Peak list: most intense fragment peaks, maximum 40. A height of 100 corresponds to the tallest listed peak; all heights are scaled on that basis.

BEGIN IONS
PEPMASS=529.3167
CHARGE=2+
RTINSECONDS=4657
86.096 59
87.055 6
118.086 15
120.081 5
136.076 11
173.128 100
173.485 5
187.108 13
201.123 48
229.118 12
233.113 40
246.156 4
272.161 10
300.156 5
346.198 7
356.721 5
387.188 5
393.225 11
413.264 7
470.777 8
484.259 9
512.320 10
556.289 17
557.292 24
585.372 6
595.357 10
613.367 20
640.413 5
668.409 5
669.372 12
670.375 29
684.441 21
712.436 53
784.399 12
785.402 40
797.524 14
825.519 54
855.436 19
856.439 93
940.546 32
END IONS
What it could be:
- RLLETVIDV, confident
PTMs: none
Monoisotopic mass: 1056.6179 Da
Error: +0.9 ppm
Bond coverage: 5 of 8
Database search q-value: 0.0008
Protein match: Gem-associated protein 4 (GEMIN4, P57678)
Position in protein: 456-464
Neutral mass: 1056.619 Da
Order not shown by the fragments: R1-E4
Assigned peaks:
mz,ion
86.096,imm L/I
118.086,y(1)
233.113,y(2)
346.198,y(3)
356.721,b(6)++
413.264,b(7)++
470.777,b(8)++
512.320,b(4)
585.372,a(5)
595.357,b(5)-H2O
613.367,b(5)
684.441,a(6)
712.436,b(6)
797.524,a(7)
825.519,b(7)
940.546,b(8)
Further peaks fit a co-eluting peptide: SLADLYFRA, charge 2, m/z 528.28; its peaks: b(2) 201.123, y(2) 246.156, b(3) 272.161, b(4) 387.188, y(3) 393.225, y(4) 556.289, y(5) 669.372, y(6) 784.399, y(7) 855.436

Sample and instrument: The sample was prepared from Homo sapiens. Sample conditions: run type: fraction series; strain: SK-N-MC expressing HLA-A*02:01; material: cells; health: Ewing sarcoma; treatment: interferon gamma; dose: 100 IU/mL; time: 24 h; extract: HLA class I peptides (bb7.2 immunoprecipitation); fraction: 6. No digest: the peptides were measured without adding a protease. Instrument used: Orbitrap Fusion. Fragmentation used: HCD.